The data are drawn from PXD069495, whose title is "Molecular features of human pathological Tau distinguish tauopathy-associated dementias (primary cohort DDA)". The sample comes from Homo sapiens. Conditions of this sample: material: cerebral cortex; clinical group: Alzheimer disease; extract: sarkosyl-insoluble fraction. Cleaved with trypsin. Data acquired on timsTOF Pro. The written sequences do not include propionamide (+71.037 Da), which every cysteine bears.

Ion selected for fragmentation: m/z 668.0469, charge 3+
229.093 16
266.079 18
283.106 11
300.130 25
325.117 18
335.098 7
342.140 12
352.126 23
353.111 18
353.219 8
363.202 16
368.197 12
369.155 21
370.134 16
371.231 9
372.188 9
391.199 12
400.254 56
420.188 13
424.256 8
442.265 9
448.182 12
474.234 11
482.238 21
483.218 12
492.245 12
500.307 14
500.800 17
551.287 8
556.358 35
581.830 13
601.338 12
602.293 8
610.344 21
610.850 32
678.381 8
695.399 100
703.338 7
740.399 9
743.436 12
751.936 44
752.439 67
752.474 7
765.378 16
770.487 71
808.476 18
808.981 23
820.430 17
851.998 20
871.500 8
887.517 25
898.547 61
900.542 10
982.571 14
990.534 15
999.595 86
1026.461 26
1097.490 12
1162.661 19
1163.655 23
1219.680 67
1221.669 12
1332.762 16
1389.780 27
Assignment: NNASLIGLGYTQTLRPGVK
Probability correct: 0.99
PTMs: none; Elemental formula: C88H148N26O27; Precursor error: +9.1 ppm; Matched intensity: 71%; From protein: Non-selective voltage-gated ion channel VDAC3 (VDAC3, Q9Y277); Species: Homo sapiens; Measured neutral mass: 2001.119 Da; Order taken from the database: T13-L14, P16-K19
Explained peaks: y13(2+) = 695.399; y9 = 999.595; y7 = 770.487; y11 = 1219.680; y14(2+) iso1 = 752.439; y8 = 898.547; y4 = 400.254; y14(2+) = 751.936; y5 = 556.358; y13 = 1389.780; y17(2+) = 887.517; b3 = 300.130; y10 iso1 = 1163.655; y15(2+) iso1 = 808.981; b5-18 = 482.238; y11(2+) = 610.344; b4-18 = 369.155; y16(2+) = 851.998; y10 = 1162.661; y15(2+) = 808.476; y12 = 1332.762; b2 = 229.093; b4-17 = 370.134; y9(2+) = 500.307; y9-17 = 982.571; y10(2+) = 581.830; int GLGY = 391.199; b5-17 = 483.218; y11-18(2+) = 601.338; y14-17(2+) = 743.436; b3-17 = 283.106; int SLIG = 371.231; y7-18 = 752.474